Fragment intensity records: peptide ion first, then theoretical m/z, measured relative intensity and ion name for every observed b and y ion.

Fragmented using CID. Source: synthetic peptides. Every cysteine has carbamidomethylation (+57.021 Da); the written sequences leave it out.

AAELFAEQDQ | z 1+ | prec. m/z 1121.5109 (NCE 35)
385.208(2) [b4] 390.162(4) [y3]
519.205(8) [y4] 532.277(18) [b5]
590.242(26) [y5] 603.314(30) [b6]
732.356(74) [b7] 737.310(24) [y6]
850.394(23) [y7] 860.415(74) [b8]
975.442(100) [b9] 979.437(15) [y8]

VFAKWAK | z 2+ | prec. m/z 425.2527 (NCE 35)
147.113(3) [y1] 218.150(1) [y2]
247.144(25) [b2] 302.184(2) [y5++]
318.181(3) [b3] 375.719(43) [y6++]
404.229(9) [y3] 446.276(1) [b4]
532.324(10) [y4] 603.361(100) [y5]
632.355(2) [b5] 703.393(9) [b6]
750.430(15) [y6]

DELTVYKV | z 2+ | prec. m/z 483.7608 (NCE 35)
245.077(48) [b2] 246.181(16) [y2]
358.161(27) [b3] 409.245(28) [y3]
425.221(100) [b7++] 426.247(3) [y7++]
459.209(22) [b4] 508.313(28) [y4]
558.277(15) [b5] 609.361(50) [y5]
721.340(39) [b6] 722.445(64) [y6]
849.435(48) [b7]

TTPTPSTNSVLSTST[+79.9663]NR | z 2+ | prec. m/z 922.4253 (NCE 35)
289.162(3) [y2] 401.203(2) [b4]
557.208(3) [y4] 630.285(1) [y11++]
658.256(4) [y5] 673.801(2) [y12++]
722.327(25) [y13++] 745.288(13) [y6]
772.851(16) [y14++] 800.378(2) [b8]
821.378(100) [y15++] 858.372(12) [y7]
871.901(2) [y16++] 887.411(2) [b9]
957.440(3) [y8] 986.479(2) [b10]
1044.472(4) [y9] 1099.563(3) [b11]
1158.515(3) [y10] 1287.643(1) [b13]
1443.648(11) [y13] 1669.732(1) [b16]

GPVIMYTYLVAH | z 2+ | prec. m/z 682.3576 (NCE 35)
227.114(4) [y2] 254.150(12) [b3]
326.182(13) [y3] 367.234(16) [b4]
439.266(12) [y4] 498.274(34) [b5]
499.244(7) [y8++] 555.786(2) [y9++]
602.330(27) [y5] 653.847(67) [y11++]
661.338(17) [b6] 703.377(34) [y6]
762.385(11) [b7] 866.441(96) [y7]
925.449(8) [b8] 997.481(100) [y8]
1038.533(17) [b9] 1110.565(45) [y9]
1137.601(8) [b10] 1208.638(4) [b11]
1209.634(8) [y10]

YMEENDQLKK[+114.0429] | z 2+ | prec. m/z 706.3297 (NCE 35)
261.156(5) [y1] 295.111(32) [b2]
373.214(2) [y5++] 389.251(49) [y2]
424.154(22) [b3] 430.235(1) [y6++]
494.757(3) [y7++] 502.335(38) [y3]
553.196(18) [b4] 559.278(64) [y8++]
576.255(1) [b9++] 624.798(54) [y9++]
630.393(47) [y4] 667.239(9) [b5]
745.420(31) [y5] 782.266(25) [b6]
859.463(67) [y6] 910.325(8) [b7]
988.506(76) [y7] 1023.409(13) [b8]
1117.548(100) [y8] 1151.504(1) [b9]
1248.589(10) [y9]

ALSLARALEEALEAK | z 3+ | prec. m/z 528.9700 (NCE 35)
185.128(8) [b2] 218.150(4) [y2]
272.160(2) [b3] 330.682(2) [y6++]
342.214(2) [b7++] 347.193(4) [y3]
385.245(10) [b4] 395.203(3) [y7++]
398.756(7) [b8++] 451.745(2) [y8++]
456.282(2) [b5] 460.277(7) [y4]
463.277(7) [b9++] 531.314(1) [y5]
563.317(6) [b11++] 565.314(3) [y10++]
600.833(20) [y11++] 612.383(9) [b6]
619.859(4) [b12++] 657.375(10) [y12++]
660.356(7) [y6] 683.420(3) [b7]
684.380(5) [b13++] 700.891(100) [y13++]
719.899(7) [b14++] 757.433(1) [y14++]
789.399(10) [y7] 796.504(3) [b8]

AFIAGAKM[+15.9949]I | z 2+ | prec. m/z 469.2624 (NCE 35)
219.113(43) [b2] 279.137(13) [y2]
332.197(53) [b3] 360.210(32) [y7++]
403.234(94) [b4] 407.232(13) [y3]
433.744(3) [y8++] 460.255(25) [b5]
478.269(10) [y4] 531.293(15) [b6]
535.291(100) [y5] 606.328(93) [y6]
659.388(19) [b7] 719.412(47) [y7]
806.423(33) [b8]

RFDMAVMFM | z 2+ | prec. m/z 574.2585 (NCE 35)
297.127(43) [y2] 304.177(1) [b2]
426.199(21) [b7++] 428.167(34) [y3]
499.733(100) [b8++] 527.236(7) [y4]
550.244(4) [b4] 598.273(1) [y5]
621.281(8) [b5] 720.350(61) [b6]
851.390(91) [b7] 998.459(31) [b8]

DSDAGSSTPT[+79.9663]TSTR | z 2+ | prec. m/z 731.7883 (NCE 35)
276.167(6) [y2] 318.093(12) [b3]
363.199(15) [y3] 389.130(16) [b4]
422.184(2) [y7++] 446.152(22) [b5]
465.700(2) [y8++] 533.184(37) [b6]
573.245(13) [y11++] 620.216(33) [b7]
630.759(16) [y12++] 645.260(19) [y5]
674.275(82) [y13++] 721.263(48) [b8]
742.313(100) [y6] 843.361(69) [y7]
930.393(66) [y8] 999.330(1) [b10]
1017.425(20) [y9] 1074.446(36) [y10]
1100.378(5) [b11] 1145.483(10) [y11]
1288.458(2) [b13]

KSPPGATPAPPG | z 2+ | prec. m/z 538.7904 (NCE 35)
173.092(14) [y2] 216.134(3) [b2]
270.145(96) [y3] 341.182(4) [y4]
410.240(4) [b4] 438.235(10) [y5]
452.748(19) [b10++] 501.274(8) [b11++]
639.346(12) [b7] 764.394(3) [y9]
807.436(100) [b9] 861.446(11) [y10]
904.489(5) [b10]

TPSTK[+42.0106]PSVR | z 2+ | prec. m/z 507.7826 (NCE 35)
175.119(3) [y1] 199.108(8) [b2]
274.187(1) [y2] 286.140(8) [b3]
314.692(7) [y5++] 327.676(1) [b6++]
361.219(2) [y3] 365.216(3) [y6++]
371.193(1) [b7++] 387.187(19) [b4]
408.732(36) [y7++] 457.259(100) [y8++]
458.272(89) [y4] 557.293(14) [b5]
628.378(48) [y5] 654.346(1) [b6]
729.425(21) [y6] 741.378(3) [b7]
816.457(37) [y7] 840.446(3) [b8]
913.510(2) [y8]

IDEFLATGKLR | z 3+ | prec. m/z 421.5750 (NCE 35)
229.118(12) [b2] 288.203(2) [y2]
323.206(2) [y6++] 358.161(2) [b3]
379.748(4) [y7++] 453.282(15) [y8++]
473.319(2) [y4] 505.229(1) [b4]
517.803(69) [y9++] 574.367(4) [y5]
575.317(100) [y10++] 645.404(2) [y6]